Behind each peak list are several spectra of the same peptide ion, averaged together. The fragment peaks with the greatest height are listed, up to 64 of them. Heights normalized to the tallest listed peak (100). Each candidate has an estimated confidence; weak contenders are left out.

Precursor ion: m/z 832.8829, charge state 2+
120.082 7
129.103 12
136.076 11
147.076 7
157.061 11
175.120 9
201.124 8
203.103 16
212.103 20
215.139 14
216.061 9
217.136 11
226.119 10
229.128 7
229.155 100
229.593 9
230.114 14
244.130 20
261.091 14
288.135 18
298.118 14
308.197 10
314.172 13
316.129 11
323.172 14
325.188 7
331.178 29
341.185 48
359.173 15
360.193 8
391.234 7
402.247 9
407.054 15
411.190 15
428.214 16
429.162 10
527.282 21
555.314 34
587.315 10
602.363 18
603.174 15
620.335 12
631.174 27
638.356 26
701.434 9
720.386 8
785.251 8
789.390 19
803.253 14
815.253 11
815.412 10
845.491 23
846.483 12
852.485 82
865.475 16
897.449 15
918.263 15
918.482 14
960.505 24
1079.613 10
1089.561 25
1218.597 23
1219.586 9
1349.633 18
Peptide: EWMEEDGSVSLQVR (99%)
Mods: none; Elemental formula: C70H109N19O26S; Calculated monoisotopic mass: 1663.7512 Da; Intensity explained: 21%; Species: Escherichia coli; Residues the ladder does not order: E1-W2, G7-S8, S10-L11, Q12-V13
Peak annotations:
120.082 7 none
129.103 12 none
136.076 11 none
147.076 7 none
157.061 11 none
175.120 9 y1
201.124 8 none
203.103 16 none
212.103 20 none
215.139 14 none
216.061 9 none
217.136 11 none
226.119 10 none
229.128 7 none
229.155 100 none
229.593 9 none
230.114 14 none
244.130 20 none
261.091 14 none
288.135 18 a2
298.118 14 b2-H2O
308.197 10 none
314.172 13 none
316.129 11 b2
323.172 14 none
325.188 7 none
331.178 29 none
341.185 48 none
359.173 15 none
360.193 8 none
391.234 7 none
402.247 9 y3
407.054 15 none
411.190 15 none
428.214 16 none
429.162 10 b3-H2O
527.282 21 none
555.314 34 none
587.315 10 none
602.363 18 y5
603.174 15 none
620.335 12 none
631.174 27 none
638.356 26 none
701.434 9 y6
720.386 8 none
785.251 8 none
789.390 19 none
803.253 14 none
815.253 11 none
815.412 10 none
845.491 23 y8
846.483 12 y8 isotope
852.485 82 none
865.475 16 none
897.449 15 none
918.263 15 none
918.482 14 none
960.505 24 y9
1079.613 10 none
1089.561 25 y10
1218.597 23 y11
1219.586 9 y11 isotope
1349.633 18 y12

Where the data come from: organism=Escherichia coli. Precursor fragmentation: HCD.